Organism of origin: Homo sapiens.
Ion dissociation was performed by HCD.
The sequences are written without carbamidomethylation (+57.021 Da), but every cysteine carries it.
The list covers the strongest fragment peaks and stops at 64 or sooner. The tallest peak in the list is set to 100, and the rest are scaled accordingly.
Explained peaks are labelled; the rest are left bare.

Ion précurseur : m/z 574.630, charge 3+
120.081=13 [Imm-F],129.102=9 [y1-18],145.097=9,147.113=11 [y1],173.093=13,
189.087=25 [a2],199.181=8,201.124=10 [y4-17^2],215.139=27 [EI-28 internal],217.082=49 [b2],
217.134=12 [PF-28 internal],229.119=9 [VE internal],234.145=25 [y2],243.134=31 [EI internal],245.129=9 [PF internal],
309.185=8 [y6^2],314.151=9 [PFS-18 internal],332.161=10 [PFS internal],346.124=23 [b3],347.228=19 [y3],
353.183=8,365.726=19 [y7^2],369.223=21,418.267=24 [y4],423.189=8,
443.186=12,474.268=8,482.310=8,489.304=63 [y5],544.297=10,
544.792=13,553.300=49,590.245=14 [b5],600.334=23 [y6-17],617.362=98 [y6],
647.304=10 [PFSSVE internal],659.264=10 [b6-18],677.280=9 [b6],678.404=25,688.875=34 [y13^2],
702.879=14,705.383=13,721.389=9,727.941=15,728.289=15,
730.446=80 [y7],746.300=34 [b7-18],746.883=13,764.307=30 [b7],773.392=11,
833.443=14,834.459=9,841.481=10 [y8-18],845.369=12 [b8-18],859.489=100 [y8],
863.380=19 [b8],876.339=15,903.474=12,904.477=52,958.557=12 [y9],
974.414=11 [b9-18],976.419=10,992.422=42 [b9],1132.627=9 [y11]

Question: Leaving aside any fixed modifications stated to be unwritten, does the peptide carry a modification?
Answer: No, nothing to report.

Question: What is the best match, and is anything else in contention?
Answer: SEEPFSSVEIQAALSK, probable

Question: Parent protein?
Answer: DNA replication licensing factor MCM3 (MCM3, P25205), residues 776 to 791.

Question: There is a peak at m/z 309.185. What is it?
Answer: m/z 309.185 corresponds to y6^2, i.e. the last 6 residues (QAALSK), charge 2+.